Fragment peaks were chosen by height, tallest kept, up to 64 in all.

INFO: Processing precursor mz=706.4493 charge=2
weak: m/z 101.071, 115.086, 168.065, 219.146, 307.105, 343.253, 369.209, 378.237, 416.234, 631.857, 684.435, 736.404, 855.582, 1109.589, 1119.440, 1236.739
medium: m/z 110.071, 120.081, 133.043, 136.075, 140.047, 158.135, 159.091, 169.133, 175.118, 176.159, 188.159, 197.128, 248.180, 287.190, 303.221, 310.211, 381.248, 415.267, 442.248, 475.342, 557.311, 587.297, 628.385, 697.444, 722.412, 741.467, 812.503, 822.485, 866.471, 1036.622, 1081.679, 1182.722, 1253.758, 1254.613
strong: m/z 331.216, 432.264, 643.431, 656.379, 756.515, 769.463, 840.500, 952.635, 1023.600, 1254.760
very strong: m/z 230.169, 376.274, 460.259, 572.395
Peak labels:
internal PV-28: 169.13
internal PV: 197.13
whole tag: 230.17
a1: 303.22
internal PVL: 310.21
b1: 331.22
y1: 376.27
internal PVLA: 381.25
a2: 432.26
b2-18: 442.25
b2: 460.26
y2: 475.34
b3: 557.31
y3: 572.40
a4: 628.39
y4: 643.43
b4: 656.38
precursor-18(2+): 697.44
a5: 741.47
y5: 756.52
b5: 769.46
a6: 812.50
b6-18: 822.49
b6: 840.50
y6: 855.58
y7: 952.64
b8: 1036.62
y8: 1081.68
Rank 1: (+229.16)-TEPVLAPVK(+229.16) (prob. 99%)
Chemical formula: C60[13C]8H116N12[15N]2O17 | Calculated mass: 1410.8852 Da | Mass error: -0.8 ppm | Explained intensity: 69% | Protein's organism: Nematostella vectensis | Precursor neutral mass: 1410.884 Da | Residues the ladder does not order: none

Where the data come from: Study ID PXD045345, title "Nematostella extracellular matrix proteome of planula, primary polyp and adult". The biological source of the sample is Nematostella vectensis. Sample details: material: decellularized mesoglea (extracellular matrix). Peptides were produced with trypsin as the protease. These spectra were measured on Q Exactive.